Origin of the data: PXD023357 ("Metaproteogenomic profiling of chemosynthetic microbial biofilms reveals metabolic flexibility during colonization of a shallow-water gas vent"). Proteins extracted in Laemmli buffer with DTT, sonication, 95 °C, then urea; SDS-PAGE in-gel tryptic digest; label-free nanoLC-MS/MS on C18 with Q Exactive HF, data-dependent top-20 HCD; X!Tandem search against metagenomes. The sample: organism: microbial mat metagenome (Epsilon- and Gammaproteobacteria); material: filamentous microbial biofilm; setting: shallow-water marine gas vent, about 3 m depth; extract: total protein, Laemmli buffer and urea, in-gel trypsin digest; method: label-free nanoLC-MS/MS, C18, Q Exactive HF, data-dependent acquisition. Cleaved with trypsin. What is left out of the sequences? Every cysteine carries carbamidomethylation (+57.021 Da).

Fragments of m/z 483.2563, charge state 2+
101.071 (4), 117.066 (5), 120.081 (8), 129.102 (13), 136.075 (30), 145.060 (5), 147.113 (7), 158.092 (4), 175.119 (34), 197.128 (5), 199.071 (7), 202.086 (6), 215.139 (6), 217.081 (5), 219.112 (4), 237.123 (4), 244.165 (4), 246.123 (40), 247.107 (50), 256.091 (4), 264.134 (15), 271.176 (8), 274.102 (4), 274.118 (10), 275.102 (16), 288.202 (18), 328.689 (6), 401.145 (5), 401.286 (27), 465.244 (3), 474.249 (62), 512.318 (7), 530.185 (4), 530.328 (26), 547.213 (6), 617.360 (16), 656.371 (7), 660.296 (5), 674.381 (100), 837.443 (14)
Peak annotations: y1 (175.119), y2 (288.202), y3 (401.286), y4 (530.328), y5 (617.360), y6 (674.381), y7 (837.443), y1-NH3 (158.092), y2-NH3 (271.176), y4-H2O (512.318), y6-H2O (656.371), y6-H2O 2+ (328.689), b2-H2O (274.118), b2-NH3 (275.102), b5-H2O (547.213), b6-H2O (660.296), a1 (101.071), a2 (264.134), parent-H2O 2+ (474.249), GS-CO internal (117.066), GS internal (145.060), SE-H2O internal (199.071), SE internal (217.081), GSE-H2O internal (256.091), GSE internal (274.102), imm Y (136.075)
Ranked matches:
- QYGSEILR | very strong
Molecular formula: C42H68N12O14
Calculated monoisotopic mass: 964.4978 Da
Mass error: +0.3 ppm
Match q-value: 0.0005
Measured neutral mass: 964.498 Da
Residues the ladder does not order: none